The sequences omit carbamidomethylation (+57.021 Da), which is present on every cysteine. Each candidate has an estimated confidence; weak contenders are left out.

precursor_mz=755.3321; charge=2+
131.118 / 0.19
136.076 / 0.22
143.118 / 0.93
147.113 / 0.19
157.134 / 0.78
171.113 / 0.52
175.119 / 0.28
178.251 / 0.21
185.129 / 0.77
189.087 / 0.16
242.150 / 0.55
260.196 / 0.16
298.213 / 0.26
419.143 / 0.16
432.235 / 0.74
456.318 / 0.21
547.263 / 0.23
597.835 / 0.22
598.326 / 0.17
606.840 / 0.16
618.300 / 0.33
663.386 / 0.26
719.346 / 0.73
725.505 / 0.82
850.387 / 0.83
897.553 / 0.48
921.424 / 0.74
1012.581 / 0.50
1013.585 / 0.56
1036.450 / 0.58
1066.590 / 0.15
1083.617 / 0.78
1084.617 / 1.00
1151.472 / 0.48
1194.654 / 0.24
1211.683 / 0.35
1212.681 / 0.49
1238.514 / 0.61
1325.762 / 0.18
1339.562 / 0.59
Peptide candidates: {"AVTSDDAMTADWAR": "90%"}
Formula: C62H96N18O24S
Calculated monoisotopic mass: 1508.6566 Da
Mass error: -4.6 ppm
Bonds covered: 11 of 13
Neutral mass: 1508.650 Da
Stretches of unproven order: A1-V2, W12-A13
Peak labels: [(175.119, "y1"), (432.235, "y3"), (547.263, "y4"), (618.300, "y5"), (719.346, "y6"), (850.387, "y7"), (921.424, "y8"), (1036.450, "y9"), (1151.472, "y10"), (1238.514, "y11"), (1339.562, "y12"), (171.113, "b2"), (143.118, "a2"), (189.087, "int. TS"), (419.143, "int. TSDD")]

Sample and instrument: The sample derives from Moorella thermoacetica ATCC 39073. Sample conditions: strain: ATCC 39073. Proteins were cut into peptides with trypsin. The peptide ions were fragmented by HCD; the mass spectrometer was Orbitrap Fusion Lumos.